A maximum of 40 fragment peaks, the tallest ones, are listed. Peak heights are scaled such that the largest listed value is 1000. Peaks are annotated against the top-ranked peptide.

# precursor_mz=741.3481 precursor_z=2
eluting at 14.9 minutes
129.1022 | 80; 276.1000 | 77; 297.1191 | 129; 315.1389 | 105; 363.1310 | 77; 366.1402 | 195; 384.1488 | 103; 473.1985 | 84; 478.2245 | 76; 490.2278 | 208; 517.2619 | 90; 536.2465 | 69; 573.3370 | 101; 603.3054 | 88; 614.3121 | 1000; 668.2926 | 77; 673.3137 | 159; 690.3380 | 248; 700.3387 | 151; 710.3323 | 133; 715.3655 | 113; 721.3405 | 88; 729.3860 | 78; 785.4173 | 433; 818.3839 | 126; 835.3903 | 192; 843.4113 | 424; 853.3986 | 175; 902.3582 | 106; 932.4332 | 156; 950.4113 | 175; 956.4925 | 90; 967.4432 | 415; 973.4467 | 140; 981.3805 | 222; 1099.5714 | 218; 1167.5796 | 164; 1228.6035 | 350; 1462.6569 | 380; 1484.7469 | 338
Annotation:
- 129.1022: y1-H2O+
- 276.1000: b2+
- 363.1310: b3+
- 517.2619: y5+
- 614.3121: y6+
- 715.3655: y7+
- 843.4113: y9+
- 956.4925: y10+
Leading candidate: M(ox)QSYLGATPPSDAK
Assignment confidence: very likely
Modifications: oxidation on M1; Molecular formula: C63H100N16O23S; Precursor error: -3.5 ppm; Intensity explained: 26%; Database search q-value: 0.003; Protein's organism: Chlamydomonas reinhardtii; Observed mass: 1480.682 Da
Another precursor seems to contribute: EGQSINYSLKNDN [z=2] - y5+ 603.3054, y6+ 690.3380, y7+ 853.3986, y8+ 967.4432

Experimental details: The sample derives from Chlamydomonas reinhardtii. Experimental condition: material: cells, membrane-enriched pellet; treatment: UV-B; time: 16 h; medium: High Salt Medium. Peptides were produced with trypsin as the protease. The experiment used Q Exactive HF as its mass spectrometer.